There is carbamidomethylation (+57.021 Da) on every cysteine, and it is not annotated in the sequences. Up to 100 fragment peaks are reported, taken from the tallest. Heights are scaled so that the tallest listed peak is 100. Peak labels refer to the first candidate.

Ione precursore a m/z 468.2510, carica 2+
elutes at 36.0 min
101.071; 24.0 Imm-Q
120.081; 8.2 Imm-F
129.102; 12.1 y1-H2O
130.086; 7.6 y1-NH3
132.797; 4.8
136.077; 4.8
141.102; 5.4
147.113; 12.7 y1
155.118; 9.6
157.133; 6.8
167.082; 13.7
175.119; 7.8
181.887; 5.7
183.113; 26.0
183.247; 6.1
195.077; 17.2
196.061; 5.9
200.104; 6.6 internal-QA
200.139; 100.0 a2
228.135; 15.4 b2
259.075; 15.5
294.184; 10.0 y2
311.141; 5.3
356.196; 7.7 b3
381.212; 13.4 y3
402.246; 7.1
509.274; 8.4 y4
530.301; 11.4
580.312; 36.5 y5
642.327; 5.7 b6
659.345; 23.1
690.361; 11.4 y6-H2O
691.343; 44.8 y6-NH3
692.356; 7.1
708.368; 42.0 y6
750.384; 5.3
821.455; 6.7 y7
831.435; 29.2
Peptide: NLQAQSFK
Chance of being right: 99%
Chemical formula: C41H66N12O13; Monoisotopic mass: 934.4872 Da; Cleavages seen: 7 of 7; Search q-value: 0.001; Measured neutral mass: 934.487 Da; Residues whose order the peaks leave open: none

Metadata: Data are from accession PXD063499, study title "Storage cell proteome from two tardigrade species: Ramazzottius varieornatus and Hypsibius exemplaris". The study covers Ramazzottius varieornatus and Hypsibius exemplaris. Recorded for this sample: material: storage cells; treatment: starved 48 h. The proteins underwent trypsin digestion. Data were collected with HCD fragmentation on Orbitrap Exploris 480.